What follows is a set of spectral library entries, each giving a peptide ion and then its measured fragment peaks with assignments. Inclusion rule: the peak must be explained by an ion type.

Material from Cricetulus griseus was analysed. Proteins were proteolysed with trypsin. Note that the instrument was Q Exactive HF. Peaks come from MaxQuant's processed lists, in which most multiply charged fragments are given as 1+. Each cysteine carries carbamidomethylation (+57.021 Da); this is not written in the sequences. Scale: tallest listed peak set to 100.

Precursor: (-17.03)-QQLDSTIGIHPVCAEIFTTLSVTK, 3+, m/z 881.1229
147.112 [9] (y1)
169.133 [8] (int(PV-CO))
183.113 [6] (int(LS-H2O))
197.129 [6] (int(PV))
201.123 [9] (int(LS))
203.067 [7] (int(DS))
212.103 [18] (a2)
223.071 [6] (b2-NH3)
229.119 [11] (int(LD))
230.150 [6] (y2-H2O)
235.119 [15] (int(HP))
240.098 [95] (b2)
248.160 [22] (y2)
298.139 [7] (int(LDS-H2O))
308.171 [31] (int(GIH))
316.148 [6] (int(LDS))
325.186 [18] (a3)
347.228 [9] (y3)
353.182 [53] (b3)
357.161 [9] (int(PVC))
361.117 [5] (int(CAE))
421.256 [8] (int(IGIH))
434.261 [29] (y4)
440.215 [6] (a4)
468.208 [87] (b4)
537.229 [7] (b5-H2O)
547.346 [12] (y5)
555.239 [12] (b5)
557.235 [10] (int(PVCAE))
638.280 [12] (b6-H2O)
648.397 [14] (y6)
670.317 [9] (int(PVCAEI))
749.440 [29] (y7)
751.353 [15] (b7-H2O)
896.508 [51] (y8)
1009.599 [16] (y9)
1138.618 [10] (y10)
1209.658 [8] (y11)
1369.706 [17] (y12)
1432.699 [8] (b13)
1468.758 [10] (y13)
1565.822 [100] (y14)
1632.762 [6] (b15)
1684.873 [51] (y15-H2O)
1702.882 [22] (y15)
1872.971 [39] (y17)
1986.064 [15] (y18)
2087.111 [14] (y19)
2174.133 [10] (y20)
2289.169 [12] (y21)
ID confidence: very high, 99%

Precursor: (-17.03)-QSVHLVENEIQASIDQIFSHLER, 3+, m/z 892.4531
172.108 [2] (int(QA-CO))
173.128 [4] (int(SI-CO))
175.119 [9] (y1)
200.103 [3] (int(QA))
201.123 [4] (int(SI))
214.155 [1] (int(IQ-CO))
216.098 [2] (int(EN-CO))
226.082 [4] (int(EN-H2O))
229.118 [2] (int(VE))
242.149 [5] (int(IQ))
244.092 [9] (int(EN))
251.150 [2] (int(HL))
277.655 [2] (y4 2+)
287.135 [2] (y2-NH3)
304.161 [6] (y2)
316.149 [2] (int(SID))
321.171 [2] (y5 2+)
355.124 [2] (int(ENE-H2O))
357.173 [5] (int(NEI))
373.135 [3] (int(ENE))
387.187 [2] (int(ASID))
407.200 [13] (a4)
417.245 [10] (y3)
435.198 [33] (b4)
444.206 [2] (int(SIDQ))
472.202 [1] (int(VENE))
506.271 [2] (y8-H2O 2+)
520.285 [11] (a5)
548.282 [26] (b5)
554.304 [11] (y4)
572.791 [2] (y9 2+)
619.356 [3] (a6)
641.335 [24] (y5)
647.350 [34] (b6)
708.366 [1] (y12 2+)
757.384 [1] (b14-H2O 2+)
763.391 [2] (y13-H2O 2+)
763.882 [2] (y13-NH3 2+)
771.384 [3] (y6-NH3)
776.393 [21] (b7)
788.404 [63] (y6)
890.435 [23] (b8)
901.487 [24] (y7)
991.481 [5] (a9)
1001.464 [2] (b9-H2O)
1002.449 [2] (b9-NH3)
1012.520 [20] (y8-NH3)
1019.478 [100] (b9)
1029.546 [31] (y8)
1104.569 [3] (a10)
1114.542 [5] (b10-H2O)
1126.562 [2] (y9-H2O)
1127.546 [5] (y9-NH3)
1132.561 [47] (b10)
1144.572 [56] (y9)
1242.599 [5] (b11-H2O)
1257.656 [21] (y10)
1260.621 [18] (b11)
1326.674 [1] (y11-H2O)
1327.656 [3] (y11-NH3)
1331.658 [19] (b12)
1344.686 [34] (y11)
1397.720 [3] (y12-H2O)
1400.677 [14] (b13-H2O)
1415.724 [23] (y12)
1418.689 [4] (b13)
1526.763 [11] (y13-NH3)
1543.781 [10] (y13)
1629.763 [1] (b15-NH3)
1646.790 [4] (b15)
1774.845 [2] (b16)
ID confidence: very high, 99%

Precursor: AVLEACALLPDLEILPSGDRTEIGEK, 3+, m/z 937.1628
147.113 [3] (y1)
171.112 [14] (b2)
185.128 [3] (int(AL))
213.087 [10] (int(PD))
215.138 [5] (int(LE-CO))
232.075 [7] (int(AC))
243.133 [17] (int(LE))
258.143 [9] (y2-H2O)
284.196 [9] (b3)
303.112 [10] (int(ACA))
314.170 [12] (int(LEA))
326.170 [13] (int(LPD))
333.176 [7] (y3)
345.159 [20] (int(CAL))
356.217 [4] (int(LEI))
358.159 [3] (int(DLE))
413.240 [5] (b4)
416.197 [6] (int(ACAL))
439.256 [5] (int(LLPD))
446.261 [5] (y4)
455.213 [21] (int(PDLE))
458.244 [3] (int(CALL))
484.274 [4] (b5)
568.297 [21] (int(PDLEI))
681.383 [13] (int(PDLEIL))
715.349 [5] (b7)
828.424 [3] (b8)
832.451 [10] (y7)
991.532 [5] (y18 2+)
1004.500 [3] (y9)
1091.532 [5] (y10)
1170.574 [6] (y11-H2O)
1188.584 [100] (y11)
1301.668 [29] (y12)
1414.746 [22] (y13)
1543.791 [9] (y14)
1656.878 [17] (y15)
1771.910 [3] (y16)
1868.962 [57] (y17)
2095.117 [6] (y19)
2166.161 [4] (y20)
ID confidence: very high, 99%

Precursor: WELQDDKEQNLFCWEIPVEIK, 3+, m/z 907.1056
147.113 [7] (y1)
159.091 [31] (immonium W)
169.133 [10] (int(PV-CO))
183.149 [3] (int(IP-CO))
197.128 [16] (int(PV))
200.139 [5] (int(NL-CO))
211.144 [3] (int(IP))
215.139 [7] (int(EL-CO))
225.124 [3] (int(EL-H2O))
228.134 [5] (int(NL))
242.149 [7] (int(LQ))
243.110 [4] (int(QN))
243.134 [3] (int(EL))
244.092 [3] (int(QD))
260.196 [19] (y2)
288.134 [13] (a2)
308.105 [5] (int(FC))
316.129 [45] (b2)
319.121 [8] (int(CW-CO))
326.170 [40] (int(PVE))
347.116 [7] (int(CW))
357.175 [5] (int(LQD))
371.230 [15] (y3-H2O)
389.238 [7] (y3)
429.212 [10] (b3)
439.255 [21] (int(EIPV))
472.200 [5] (int(LQDD))
476.158 [17] (int(CWE))
557.272 [3] (b4)
585.360 [100] (y5)
589.240 [4] (int(CWEI))
623.230 [3] (int(FCWE))
698.446 [22] (y6)
787.330 [3] (b6)
809.469 [4] (y7-H2O)
827.490 [19] (y7)
1013.568 [20] (y8)
1044.466 [4] (b8)
1172.518 [3] (b9)
1173.591 [24] (y9)
1269.539 [6] (b10-NH3)
1286.561 [10] (b10)
1320.663 [14] (y10)
1382.617 [3] (b11-NH3)
1399.643 [6] (b11)
2404.174 [3] (y19)
ID confidence: very high, 99%